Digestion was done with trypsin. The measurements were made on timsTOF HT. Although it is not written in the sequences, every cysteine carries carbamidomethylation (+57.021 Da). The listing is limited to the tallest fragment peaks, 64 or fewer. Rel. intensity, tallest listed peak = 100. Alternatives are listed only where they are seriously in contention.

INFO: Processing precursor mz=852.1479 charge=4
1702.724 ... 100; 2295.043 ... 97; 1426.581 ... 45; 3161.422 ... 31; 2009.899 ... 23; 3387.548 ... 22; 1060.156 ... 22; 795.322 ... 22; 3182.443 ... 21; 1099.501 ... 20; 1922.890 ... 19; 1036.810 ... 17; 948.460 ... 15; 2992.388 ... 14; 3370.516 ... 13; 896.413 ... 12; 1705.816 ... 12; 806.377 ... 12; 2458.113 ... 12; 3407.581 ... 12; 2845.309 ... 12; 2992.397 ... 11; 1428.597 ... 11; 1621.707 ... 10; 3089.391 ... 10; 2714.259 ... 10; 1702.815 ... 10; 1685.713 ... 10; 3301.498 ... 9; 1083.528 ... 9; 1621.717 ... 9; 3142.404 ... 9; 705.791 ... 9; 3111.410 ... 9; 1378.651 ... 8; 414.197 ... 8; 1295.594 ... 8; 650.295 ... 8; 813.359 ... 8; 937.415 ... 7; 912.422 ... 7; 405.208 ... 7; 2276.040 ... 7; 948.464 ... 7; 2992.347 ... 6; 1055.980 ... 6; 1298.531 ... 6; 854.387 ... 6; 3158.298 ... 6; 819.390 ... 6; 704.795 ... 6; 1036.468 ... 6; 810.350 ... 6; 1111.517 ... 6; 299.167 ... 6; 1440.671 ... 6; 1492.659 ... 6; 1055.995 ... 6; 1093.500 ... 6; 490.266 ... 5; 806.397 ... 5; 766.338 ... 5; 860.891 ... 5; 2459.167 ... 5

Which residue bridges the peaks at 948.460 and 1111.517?
Subtraction gives 163.057, which matches the residue mass of tyrosine (Y) (163.063).

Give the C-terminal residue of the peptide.
K (lysine).

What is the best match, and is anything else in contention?
NLADFMKQYPSTSTTVEGHTDSVGTDAYNQK
Confidence: 99%

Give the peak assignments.
y8 896.41
y14 1492.66
y15 1621.71
y16++ 860.89
y18 1922.89
y19 2009.90
y20++ 1055.98
y21++ 1099.50
y22 2295.04
y23 2458.11
y25 2714.26
y26 2845.31
y27 2992.35
y28+++ 1036.47
y29+++ 1060.16
b3 299.17
b4 414.20
b8 948.46
b9 1111.52
b11 1295.59
y28-H2O 3089.39
y29-NH3 3161.42
b9-H2O 1093.50
b12-H2O 1378.65
b30-NH3++ 1621.72
a9 1083.53
y28+++ isotope 1036.81